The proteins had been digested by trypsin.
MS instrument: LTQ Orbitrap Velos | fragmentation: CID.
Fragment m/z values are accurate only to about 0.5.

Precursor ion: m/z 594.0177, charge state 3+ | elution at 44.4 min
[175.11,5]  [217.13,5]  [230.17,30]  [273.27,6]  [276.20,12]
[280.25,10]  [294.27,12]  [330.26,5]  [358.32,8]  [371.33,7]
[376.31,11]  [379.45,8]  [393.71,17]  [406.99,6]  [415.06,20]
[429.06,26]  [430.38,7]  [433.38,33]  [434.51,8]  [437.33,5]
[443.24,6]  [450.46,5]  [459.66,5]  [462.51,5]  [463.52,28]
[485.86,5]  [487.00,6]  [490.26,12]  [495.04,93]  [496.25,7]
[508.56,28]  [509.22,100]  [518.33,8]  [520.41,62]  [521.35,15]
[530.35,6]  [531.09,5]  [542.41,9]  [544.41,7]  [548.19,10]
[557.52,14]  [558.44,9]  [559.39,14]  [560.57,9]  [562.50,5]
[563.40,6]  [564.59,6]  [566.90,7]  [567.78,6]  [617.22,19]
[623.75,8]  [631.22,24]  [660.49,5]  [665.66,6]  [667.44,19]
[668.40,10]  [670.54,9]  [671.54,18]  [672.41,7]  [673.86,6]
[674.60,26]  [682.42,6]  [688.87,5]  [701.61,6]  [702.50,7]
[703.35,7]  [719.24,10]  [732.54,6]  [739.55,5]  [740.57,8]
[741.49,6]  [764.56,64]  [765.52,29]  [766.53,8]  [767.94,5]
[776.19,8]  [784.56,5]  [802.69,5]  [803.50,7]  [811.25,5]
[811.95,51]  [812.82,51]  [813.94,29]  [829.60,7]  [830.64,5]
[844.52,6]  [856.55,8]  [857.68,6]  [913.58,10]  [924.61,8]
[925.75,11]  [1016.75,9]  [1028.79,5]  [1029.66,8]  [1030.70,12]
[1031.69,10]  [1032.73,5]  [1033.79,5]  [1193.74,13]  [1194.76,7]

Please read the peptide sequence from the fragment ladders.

In neutral form, the 3+ precursor at m/z 594.0177 has a mass of 1779.031 Da.

Series: y; read from: C-terminus; start: water plus a proton (19.018):
y1 376.31: +357.29 = K(+229.16)
y2 433.38: +57.07 = G
y3 520.41: +87.03 = S
y4 667.44: +147.03 = F
y5 764.56: +97.12 = P
y6 924.61: +160.05 = C(+57.02)
y(n) 1193.74: +269.13 = maybe L/I + R; order not shown
Final y -> MH+: 586.30 = K(+229.16) with the terminal +229.16

b ions: N-terminus first, starting mass one proton (1.007):
b(n) 856.55: +855.54 = an unassigned stretch
b(n) 1016.75: +160.20 = C(+57.02)

So far the sequence reads (+229.16)-K(+229.16)[269.13 Da]C(+57.02)PFSGK(+229.16), with masses in place of the unread parts.

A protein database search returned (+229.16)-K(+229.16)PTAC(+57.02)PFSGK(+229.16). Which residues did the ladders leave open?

PTA weighs 269.138, for the gap of 269.13.
Calculated mass 1779.032 Da; observed 1779.031 Da.

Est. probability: 99%
Labelled peaks: 376.31 -> y1, 433.38 -> y2, 520.41 -> y3, 667.44 -> y4, 764.56 -> y5, 924.61 -> y6, 1193.74 -> y9, 294.27 -> b1^2+, 856.55 -> b4, 429.06 -> b4^2+, 1016.75 -> b5, 509.22 -> b5^2+, 557.52 -> b6^2+, 631.22 -> b7^2+, 674.60 -> b8^2+, 358.32 -> y1-H2O, 434.51 -> y2 iso1, 521.35 -> y3 iso1, 668.40 -> y4 iso1, 765.52 -> y5 iso1, 1194.76 -> y9 iso1